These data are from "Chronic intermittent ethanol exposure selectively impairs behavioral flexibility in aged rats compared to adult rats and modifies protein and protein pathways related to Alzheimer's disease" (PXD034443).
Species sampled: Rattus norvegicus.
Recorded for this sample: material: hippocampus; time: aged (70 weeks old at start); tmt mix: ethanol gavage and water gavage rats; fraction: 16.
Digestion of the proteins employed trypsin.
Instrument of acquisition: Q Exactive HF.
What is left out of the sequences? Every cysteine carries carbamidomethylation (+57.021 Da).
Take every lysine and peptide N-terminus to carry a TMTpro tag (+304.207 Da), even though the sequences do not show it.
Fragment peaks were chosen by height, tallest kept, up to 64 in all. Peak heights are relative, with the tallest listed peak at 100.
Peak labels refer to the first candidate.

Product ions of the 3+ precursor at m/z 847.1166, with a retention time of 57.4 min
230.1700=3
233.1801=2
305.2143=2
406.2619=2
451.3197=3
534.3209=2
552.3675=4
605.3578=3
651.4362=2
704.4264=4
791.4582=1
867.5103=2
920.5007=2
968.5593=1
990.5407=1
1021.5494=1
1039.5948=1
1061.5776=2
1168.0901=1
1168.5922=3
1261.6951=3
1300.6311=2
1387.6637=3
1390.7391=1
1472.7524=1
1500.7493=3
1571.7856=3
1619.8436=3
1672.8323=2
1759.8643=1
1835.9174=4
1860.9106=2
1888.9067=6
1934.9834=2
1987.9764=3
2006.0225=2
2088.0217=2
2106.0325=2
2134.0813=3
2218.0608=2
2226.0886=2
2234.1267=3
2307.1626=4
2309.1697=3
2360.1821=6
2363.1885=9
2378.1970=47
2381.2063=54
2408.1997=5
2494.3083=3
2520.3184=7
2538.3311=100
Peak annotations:
y1	451.3197
y2	552.3675
y3	651.4362
y5	867.5103
y6	968.5593
y7	1039.5948
y10	1390.7391
y12	1619.8436
y14	1835.9174
y15	1934.9834
y16	2006.0225
y17	2134.0813
b1	406.2619
b2	534.3209
b3	605.3578
b4	704.4264
b5	791.4582
b6	920.5007
b7	1021.5494
b9	1300.6311
b10	1387.6637
b11	1500.7493
b12	1571.7856
b13	1672.8323
b14	1759.8643
b15	1888.9067
b16	1987.9764
a11	1472.7524
a15	1860.9106
whole tag	305.2143
Candidates: {"TQAVSETQESLATSEVTK with a sodium ion in place of a proton (+21.982 Da) (unlocalised)": 0.90}
Precursor neutral mass: 2538.328 Da